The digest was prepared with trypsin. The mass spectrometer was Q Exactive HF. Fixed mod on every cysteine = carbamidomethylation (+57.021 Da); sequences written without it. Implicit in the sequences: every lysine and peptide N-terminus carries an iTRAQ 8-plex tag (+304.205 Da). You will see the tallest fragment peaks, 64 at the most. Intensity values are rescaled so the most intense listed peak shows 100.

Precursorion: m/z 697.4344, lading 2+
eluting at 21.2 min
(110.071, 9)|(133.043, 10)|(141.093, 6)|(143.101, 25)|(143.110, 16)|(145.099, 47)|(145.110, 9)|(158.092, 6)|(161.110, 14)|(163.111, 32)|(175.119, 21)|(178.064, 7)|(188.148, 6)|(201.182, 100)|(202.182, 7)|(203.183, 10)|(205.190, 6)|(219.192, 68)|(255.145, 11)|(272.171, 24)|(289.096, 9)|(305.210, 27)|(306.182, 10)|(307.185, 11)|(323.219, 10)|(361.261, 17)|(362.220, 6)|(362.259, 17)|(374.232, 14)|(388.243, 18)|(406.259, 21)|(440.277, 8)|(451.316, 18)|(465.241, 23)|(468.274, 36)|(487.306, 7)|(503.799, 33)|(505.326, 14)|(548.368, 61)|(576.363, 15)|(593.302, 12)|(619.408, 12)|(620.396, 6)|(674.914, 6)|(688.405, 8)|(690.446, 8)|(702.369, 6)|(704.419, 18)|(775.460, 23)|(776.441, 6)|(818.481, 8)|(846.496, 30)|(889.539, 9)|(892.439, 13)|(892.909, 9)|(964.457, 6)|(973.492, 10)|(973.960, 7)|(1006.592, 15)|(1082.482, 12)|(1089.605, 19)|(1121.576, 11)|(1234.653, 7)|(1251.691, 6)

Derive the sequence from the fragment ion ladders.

The precursor ion (m/z 697.4344, charge 2+) has a neutral mass of 1392.854 Da.

y series, read from the C-terminus, beginning at water plus a proton (19.018):
y1 451.316: +432.298 = K(+304.21)
y2 548.368: +97.052 = P
y3 619.408: +71.040 = A
y4 690.446: +71.038 = A
y6 889.539: +199.093 = tentatively A + Q, order unknown
Remaining mass between the last y ion and MH+: 504.32 = tentatively L/I + S, or T + V, after taking off the terminal +304.21, order unknown

For the b series, read from the N-terminus and start from a proton (1.007):
b1 406.259: +405.252 = T with the terminal +304.21
b2 505.326: +99.067 = V
b3 576.363: +71.037 = A
b4 704.419: +128.056 = Q
b5 775.460: +71.041 = A
b6 846.496: +71.036 = A
Spacing between the final b ion and MH+ minus water: 529.35 = tentatively K(+304.21) + P, order unknown

TVAQAAPK matches; calculated mass 1392.855 Da.

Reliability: 99%
Fragment ions:
whole tag	305.210
b1	406.259
y1	451.316
b2	505.326
y2	548.368
b3	576.363
y3	619.408
y4	690.446
b4	704.419
b5	775.460
b6	846.496
y6	889.539